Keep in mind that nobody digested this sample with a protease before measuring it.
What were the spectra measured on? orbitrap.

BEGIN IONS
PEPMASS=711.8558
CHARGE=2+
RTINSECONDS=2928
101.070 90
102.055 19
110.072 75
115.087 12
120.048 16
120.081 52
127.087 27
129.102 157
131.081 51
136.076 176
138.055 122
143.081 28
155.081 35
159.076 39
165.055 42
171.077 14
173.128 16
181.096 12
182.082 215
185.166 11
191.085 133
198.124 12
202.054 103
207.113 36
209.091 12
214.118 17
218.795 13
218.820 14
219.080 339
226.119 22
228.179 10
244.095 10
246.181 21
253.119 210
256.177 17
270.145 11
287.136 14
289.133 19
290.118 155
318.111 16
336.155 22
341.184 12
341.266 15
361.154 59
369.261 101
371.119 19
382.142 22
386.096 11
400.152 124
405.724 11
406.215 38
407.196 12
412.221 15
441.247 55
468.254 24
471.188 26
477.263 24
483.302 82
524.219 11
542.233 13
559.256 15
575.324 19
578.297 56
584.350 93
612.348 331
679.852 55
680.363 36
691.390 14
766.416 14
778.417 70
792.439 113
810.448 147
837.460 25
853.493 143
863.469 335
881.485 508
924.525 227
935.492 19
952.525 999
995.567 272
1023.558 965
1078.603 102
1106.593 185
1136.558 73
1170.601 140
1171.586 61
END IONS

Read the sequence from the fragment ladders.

A neutral mass of 1421.697 Da follows from the precursor at m/z 711.8558 with charge 2+.

The y ions, taken from the C-terminus, build up from water plus a proton (19.018):
y1 182.082: +163.064 = Y
y2 253.119: +71.037 = A
y3 400.152: +147.033 = M(+15.99)
y4 471.188: +71.036 = A
y5 542.233: +71.045 = A
What remains between the final y ion and the whole peptide (MH+)? 880.47 = a gap that this step does not resolve

Starting from a proton (1.007), the b series reads from the N-terminus:
b2 256.177: +255.170 = a gap consistent with R + V
b3 369.261: +113.084 = L/I
b4 483.302: +114.041 = N
b5 612.348: +129.046 = E
b7 810.448: +198.100 = a gap consistent with P + T
b8 881.485: +71.037 = A
b9 952.525: +71.040 = A
b10 1023.558: +71.033 = A
b11 1170.601: +147.043 = M(+15.99)
Subtracting water and the last b ion from MH+: 234.09 = a gap consistent with A + Y, or F + S, or H + P

These singly charged ions give only part of the sequence: [255.170]LNE[198.100]AAAM[+15.9949]AY. L stands for leucine or isoleucine, which have the same mass.

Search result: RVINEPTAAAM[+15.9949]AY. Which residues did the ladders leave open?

255.170 Da is RV, whose residues add up to 255.170.
198.100 Da is PT, whose residues add up to 198.100.
The whole peptide comes to 1421.697 Da, against 1421.697 measured.

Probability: 0.99
Assigned peaks: 102.055 is E immonium, 115.087 is int AA-CO, 136.076 is Y immonium, 143.081 is int AA, 182.082 is y_1, 191.085 is int AM[+15.9949]-CO, 214.118 is int AAA, 219.080 is int AM[+15.9949], 228.179 is a_2, 244.095 is int NE, 253.119 is y_2, 256.177 is b_2, 270.145 is int PTA, 290.118 is int AAM[+15.9949], 336.155 is y_3-CH4SO, 341.184 is int PTAA, 341.266 is a_3, 361.154 is int AAAM[+15.9949], 369.261 is b_3, 382.142 is y_3-H2O, 400.152 is y_3, 405.724 is b_7^2, 407.196 is y_4-CH4SO, 412.221 is int PTAAA, 441.247 is b_8^2, 468.254 is b_9-NH3^2, 471.188 is y_4, 483.302 is b_4, 542.233 is y_5, 559.256 is int PTAAAM[+15.9949], 584.350 is a_5, 612.348 is b_5, 691.390 is b_6-H2O, 792.439 is b_7-H2O, 810.448 is b_7, 853.493 is a_8, 863.469 is b_8-H2O, 881.485 is b_8, 924.525 is a_9, 935.492 is b_9-NH3, 952.525 is b_9, 995.567 is a_10, 1023.558 is b_10, 1106.593 is b_11-CH4SO, 1170.601 is b_11